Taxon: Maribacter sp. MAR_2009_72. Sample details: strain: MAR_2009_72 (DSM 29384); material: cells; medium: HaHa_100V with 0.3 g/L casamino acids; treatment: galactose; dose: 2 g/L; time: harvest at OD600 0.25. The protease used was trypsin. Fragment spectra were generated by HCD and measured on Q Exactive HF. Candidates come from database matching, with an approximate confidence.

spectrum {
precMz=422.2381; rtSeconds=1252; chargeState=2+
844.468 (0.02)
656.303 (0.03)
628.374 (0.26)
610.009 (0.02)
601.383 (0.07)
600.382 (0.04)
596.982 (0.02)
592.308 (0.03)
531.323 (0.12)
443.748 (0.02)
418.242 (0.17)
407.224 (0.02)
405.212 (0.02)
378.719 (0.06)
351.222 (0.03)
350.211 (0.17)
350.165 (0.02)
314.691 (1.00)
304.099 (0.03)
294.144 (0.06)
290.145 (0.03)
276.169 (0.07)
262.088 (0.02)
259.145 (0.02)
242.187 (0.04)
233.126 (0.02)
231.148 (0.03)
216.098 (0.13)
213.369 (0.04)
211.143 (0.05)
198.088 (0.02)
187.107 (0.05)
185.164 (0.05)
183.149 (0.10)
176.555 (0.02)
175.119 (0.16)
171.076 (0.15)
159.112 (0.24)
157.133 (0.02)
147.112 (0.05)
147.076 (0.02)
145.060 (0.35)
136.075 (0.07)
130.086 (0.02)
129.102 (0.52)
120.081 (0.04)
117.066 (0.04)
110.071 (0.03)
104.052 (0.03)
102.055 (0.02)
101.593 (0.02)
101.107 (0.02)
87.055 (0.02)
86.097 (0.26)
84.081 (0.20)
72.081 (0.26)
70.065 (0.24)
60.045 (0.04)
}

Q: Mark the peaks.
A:
* 175.119 = y1 +R
* 290.145 = y2 +D
* 418.242 = y3 +K
* 531.323 = y4 +L
* 628.374 = y5 +P
* 314.691 = y5++
* 350.211 = y6++ +A
* 378.719 = y7++ +G
* 145.060 = b2 +SG
* 216.098 = b3 +A
* 198.088 = b3-H2O
* 60.045 = a1
* 117.066 = a2
* 183.149 = internal PL-CO
* 211.143 = internal PL
* 242.187 = internal LK
* 70.065 = immonium P
* 84.081 = immonium K-NH3
* 86.097 = immonium L/I
* 101.107 = immonium K

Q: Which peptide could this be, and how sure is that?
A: SGAPLKDR
Chance of being right: 99%
Alternatives: none close

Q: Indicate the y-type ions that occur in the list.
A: y1, y2, y3, y4, y5, y6 and y7.

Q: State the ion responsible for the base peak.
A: You are looking at y5++ at m/z 314.691, which corresponds to the last 5 residues (PLKDR), charge 2+.

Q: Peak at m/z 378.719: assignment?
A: The peak at m/z 378.719 belongs to y7++, i.e. the last 7 residues (GAPLKDR), charge 2+.

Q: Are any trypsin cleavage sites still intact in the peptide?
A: Yes, 1: after K6.